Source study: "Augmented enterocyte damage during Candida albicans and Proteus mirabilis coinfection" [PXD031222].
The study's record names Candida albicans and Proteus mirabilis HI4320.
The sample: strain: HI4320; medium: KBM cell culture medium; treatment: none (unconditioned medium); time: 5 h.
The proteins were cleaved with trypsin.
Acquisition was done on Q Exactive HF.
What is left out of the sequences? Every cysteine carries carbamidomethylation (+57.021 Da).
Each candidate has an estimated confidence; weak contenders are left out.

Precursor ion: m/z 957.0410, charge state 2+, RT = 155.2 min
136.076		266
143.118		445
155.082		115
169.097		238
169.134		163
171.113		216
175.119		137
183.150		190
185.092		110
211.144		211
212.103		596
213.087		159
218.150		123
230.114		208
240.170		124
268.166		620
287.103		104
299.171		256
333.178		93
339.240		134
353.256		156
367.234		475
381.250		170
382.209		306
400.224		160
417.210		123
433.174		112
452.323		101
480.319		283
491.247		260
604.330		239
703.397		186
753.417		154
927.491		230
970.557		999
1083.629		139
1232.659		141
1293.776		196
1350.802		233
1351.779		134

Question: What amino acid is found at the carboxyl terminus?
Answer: Lysine (K).

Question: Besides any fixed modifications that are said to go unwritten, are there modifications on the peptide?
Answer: No modifications to list.

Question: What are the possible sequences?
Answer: GIQTYGPLIPAVVLSADAK [very high]

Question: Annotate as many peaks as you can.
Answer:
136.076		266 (immonium Y)
143.118		445 (a2)
155.082		115 (int GP)
169.097		238 (int PA)
169.134		163 (unknown)
171.113		216 (b2)
175.119		137 (unknown)
183.150		190 (int PL-CO)
185.092		110 (unknown)
211.144		211 (int PL)
212.103		596 (int QT-H2O)
213.087		159 (unknown)
218.150		123 (y2)
230.114		208 (int QT)
240.170		124 (unknown)
268.166		620 (int GPL)
287.103		104 (unknown)
299.171		256 (b3)
333.178		93 (y3)
339.240		134 (unknown)
353.256		156 (unknown)
367.234		475 (int PAVV)
381.250		170 (int GPLI)
382.209		306 (b4-H2O)
400.224		160 (b4)
417.210		123 (unknown)
433.174		112 (unknown)
452.323		101 (unknown)
480.319		283 (int PAVVL)
491.247		260 (y5)
604.330		239 (y6)
703.397		186 (y7)
753.417		154 (unknown)
927.491		230 (unknown)
970.557		999 (y10)
1083.629		139 (y11)
1232.659		141 (unknown)
1293.776		196 (y13)
1350.802		233 (y14)
1351.779		134 (unknown)

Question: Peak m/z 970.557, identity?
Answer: The peak at m/z 970.557 is assigned to y10, which represents the last 10 residues (PAVVLSADAK), charge 1+.

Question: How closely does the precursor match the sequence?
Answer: Calculation gives m/z 957.0408, hence an error of +0.3 ppm.

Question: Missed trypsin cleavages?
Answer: No.

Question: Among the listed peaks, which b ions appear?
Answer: b2, b3 and b4.